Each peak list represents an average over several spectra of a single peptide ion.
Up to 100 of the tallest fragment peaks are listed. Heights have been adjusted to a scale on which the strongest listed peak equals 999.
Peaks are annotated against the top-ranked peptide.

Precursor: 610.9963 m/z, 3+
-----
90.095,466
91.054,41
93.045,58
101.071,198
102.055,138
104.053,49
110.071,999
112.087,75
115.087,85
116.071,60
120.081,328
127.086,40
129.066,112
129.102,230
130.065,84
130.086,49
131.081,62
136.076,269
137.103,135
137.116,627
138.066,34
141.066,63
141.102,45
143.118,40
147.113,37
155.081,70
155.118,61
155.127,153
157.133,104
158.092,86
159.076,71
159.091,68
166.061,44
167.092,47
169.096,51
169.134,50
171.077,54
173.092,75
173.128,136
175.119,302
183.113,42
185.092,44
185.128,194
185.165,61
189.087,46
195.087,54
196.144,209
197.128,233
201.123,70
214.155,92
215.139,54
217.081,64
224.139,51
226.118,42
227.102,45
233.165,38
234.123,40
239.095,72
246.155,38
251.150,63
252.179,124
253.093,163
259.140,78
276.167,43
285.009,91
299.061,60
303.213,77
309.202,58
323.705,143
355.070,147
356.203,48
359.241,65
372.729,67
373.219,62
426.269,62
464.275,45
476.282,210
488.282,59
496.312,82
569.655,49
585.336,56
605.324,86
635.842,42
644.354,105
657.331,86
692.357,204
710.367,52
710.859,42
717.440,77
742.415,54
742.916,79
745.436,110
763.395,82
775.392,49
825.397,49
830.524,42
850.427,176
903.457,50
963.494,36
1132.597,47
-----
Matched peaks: 175.119 (y1 +R), 276.167 (y2 +T), 476.282 (y4 +SI), 605.324 (y5 +E), 692.357 (y6 +S), 763.395 (y7 +A), 850.427 (y8 +S), 644.354 (y12^2), 171.077 (b1 +[Acetyl]-Q), 158.092 (y1-17), 259.140 (y2-17), 635.842 (y12-17^2), 101.071 (imm Q), 102.055 (imm E), 104.053 (imm M), 112.087 (imm R-17)
Putative IDs:
* [Acetyl]-QLLM[Oxidation]RPAISASESITR (90%)
Theoretical neutral mass: 1829.9669 Da; Cleavages seen: 9 of 15; From protein: Histidinol dehydrogenase (hisD, P06988); Residues: 19-34; Species: Escherichia coli

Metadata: Organism(s): Escherichia coli. Fragment ions were generated by HCD.